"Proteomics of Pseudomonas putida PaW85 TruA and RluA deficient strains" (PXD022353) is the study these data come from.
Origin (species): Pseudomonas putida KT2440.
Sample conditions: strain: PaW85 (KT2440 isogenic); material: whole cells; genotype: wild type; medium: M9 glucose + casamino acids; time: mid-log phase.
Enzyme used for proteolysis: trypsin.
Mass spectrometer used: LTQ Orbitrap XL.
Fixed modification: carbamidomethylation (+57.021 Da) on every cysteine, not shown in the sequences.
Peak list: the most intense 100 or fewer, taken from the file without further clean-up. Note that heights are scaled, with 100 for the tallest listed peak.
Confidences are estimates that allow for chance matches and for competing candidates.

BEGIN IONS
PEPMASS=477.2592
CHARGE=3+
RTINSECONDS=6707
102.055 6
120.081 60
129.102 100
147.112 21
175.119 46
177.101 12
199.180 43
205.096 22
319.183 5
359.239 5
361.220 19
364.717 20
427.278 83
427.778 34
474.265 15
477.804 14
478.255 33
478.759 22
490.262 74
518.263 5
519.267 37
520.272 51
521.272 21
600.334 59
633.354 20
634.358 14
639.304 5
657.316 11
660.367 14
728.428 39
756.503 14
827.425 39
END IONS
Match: ELREELGIEVSR
Estimated confidence: confident
Other possibilities: none close
Modifications: none
Precursor error: -1.0 ppm
Explained intensity: 22%
Bond coverage: 6 of 11
Protein: 8-oxo-dGTP diphosphatase (PP_1348, Q88N67)
Position in protein: 53-64
Order not shown by the fragments: E1-E5, V10-S11
Interpreted peaks: 102.06 [a1], 175.12 [y1], 361.22 [y3], 490.26 [y4], 639.30 [b5-H2O], 657.32 [b5], 660.37 [y6], 827.43 [b7]